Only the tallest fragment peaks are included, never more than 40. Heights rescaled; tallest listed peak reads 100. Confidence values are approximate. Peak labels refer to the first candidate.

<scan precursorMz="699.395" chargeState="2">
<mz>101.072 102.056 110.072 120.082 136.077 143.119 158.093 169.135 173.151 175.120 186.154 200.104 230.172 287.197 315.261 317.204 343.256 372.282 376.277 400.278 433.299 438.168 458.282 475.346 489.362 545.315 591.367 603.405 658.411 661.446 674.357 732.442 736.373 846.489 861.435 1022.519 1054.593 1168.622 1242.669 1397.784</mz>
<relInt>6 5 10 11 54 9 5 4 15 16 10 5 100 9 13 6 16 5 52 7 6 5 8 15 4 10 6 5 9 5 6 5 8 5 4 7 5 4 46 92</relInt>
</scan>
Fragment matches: 376.277: y1 +K[TMT6plex] | 287.197: b1 +[TMT6plex]-G | 400.278: b2 +L | 1022.519: b7 | 372.282: a2 | 1397.784: precursor | 102.056: immonium E | 136.077: immonium Y | 230.172: tag ion
Possible peptides:
1) [TMT6plex]-GLGYC[Carbamidomethyl]LEK[TMT6plex]: 0.90
Monoisotopic mass: 1396.7790 Da
Cleavages seen: 3 of 7
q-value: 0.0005
Taxon: Cupriavidus necator
Neutral mass: 1396.775 Da
Residues whose order the peaks leave open: G3-E7

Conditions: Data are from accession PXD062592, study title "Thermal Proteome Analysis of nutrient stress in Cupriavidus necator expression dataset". In terms of species, the sample is from Cupriavidus necator H16. The sample: strain: H16; material: cells. Enzymatic digestion was performed using trypsin. What were the spectra measured on? Q Exactive. Fragments with a clear isotope pattern were recalculated as singly charged ions.